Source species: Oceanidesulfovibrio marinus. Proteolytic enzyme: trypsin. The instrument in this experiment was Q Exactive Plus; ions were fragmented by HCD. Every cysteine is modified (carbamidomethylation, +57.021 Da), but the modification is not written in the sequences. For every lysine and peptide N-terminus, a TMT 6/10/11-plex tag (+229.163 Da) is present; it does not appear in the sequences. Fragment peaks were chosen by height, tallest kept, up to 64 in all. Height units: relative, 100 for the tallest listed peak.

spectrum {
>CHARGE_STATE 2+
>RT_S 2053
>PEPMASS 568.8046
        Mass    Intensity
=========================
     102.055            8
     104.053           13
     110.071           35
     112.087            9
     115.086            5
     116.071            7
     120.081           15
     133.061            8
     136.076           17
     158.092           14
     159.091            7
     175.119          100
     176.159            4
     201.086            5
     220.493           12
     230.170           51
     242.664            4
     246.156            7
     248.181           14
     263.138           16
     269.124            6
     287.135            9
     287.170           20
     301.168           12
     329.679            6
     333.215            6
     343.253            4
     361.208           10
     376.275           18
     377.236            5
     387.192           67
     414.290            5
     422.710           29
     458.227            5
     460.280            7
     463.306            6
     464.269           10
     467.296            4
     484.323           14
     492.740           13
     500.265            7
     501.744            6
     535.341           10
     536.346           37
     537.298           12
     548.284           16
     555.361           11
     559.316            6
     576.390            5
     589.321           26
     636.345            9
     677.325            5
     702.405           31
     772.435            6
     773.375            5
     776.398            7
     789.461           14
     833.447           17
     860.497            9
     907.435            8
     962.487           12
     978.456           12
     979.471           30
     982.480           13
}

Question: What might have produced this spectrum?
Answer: MVELMER
Confidence: very strong

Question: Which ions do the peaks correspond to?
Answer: [(175.12, "y1"), (548.28, "y4"), (677.33, "y5"), (776.40, "y6"), (361.21, "b1"), (460.28, "b2"), (589.32, "b3"), (702.41, "b4"), (833.45, "b5"), (962.49, "b6"), (158.09, "y1-NH3"), (287.14, "y2-NH3"), (333.22, "a1"), (102.06, "imm E"), (104.05, "imm M"), (112.09, "imm R-NH3"), (230.17, "tag ion")]

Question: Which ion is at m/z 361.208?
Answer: m/z 361.208 represents b1, namely the first residue (M), charge 1+.